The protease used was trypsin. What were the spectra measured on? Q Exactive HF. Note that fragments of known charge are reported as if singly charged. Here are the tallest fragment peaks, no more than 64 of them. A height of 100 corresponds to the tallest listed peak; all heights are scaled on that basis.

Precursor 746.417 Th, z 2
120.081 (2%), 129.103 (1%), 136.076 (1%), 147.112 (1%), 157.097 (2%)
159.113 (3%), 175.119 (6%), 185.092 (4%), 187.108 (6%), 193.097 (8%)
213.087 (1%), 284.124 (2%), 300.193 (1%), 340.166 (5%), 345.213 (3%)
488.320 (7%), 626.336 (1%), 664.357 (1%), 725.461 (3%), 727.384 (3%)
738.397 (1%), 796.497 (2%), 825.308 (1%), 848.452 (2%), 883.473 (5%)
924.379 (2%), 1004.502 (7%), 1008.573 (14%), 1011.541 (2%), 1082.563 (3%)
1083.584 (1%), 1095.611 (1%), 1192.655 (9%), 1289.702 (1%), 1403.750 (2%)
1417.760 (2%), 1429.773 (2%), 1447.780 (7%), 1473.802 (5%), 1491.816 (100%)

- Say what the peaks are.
  147.11	y1 +K
345.21	y3 +PT
725.46	y7
796.50	y8 +A
1008.57	y10 +PD
1095.61	y11 +S
1192.66	y12 +P
187.11	b2 +SV
300.19	b3 +I
129.10	y1-H2O
159.11	a2

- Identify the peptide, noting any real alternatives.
  1) SVIPSPDAPVALPTK (90%)

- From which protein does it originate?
  Pyruvate decarboxylase (BJF96_g10023, A0A2J8D0J1), residues 351 to 365.

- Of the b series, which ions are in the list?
  b2 and b3.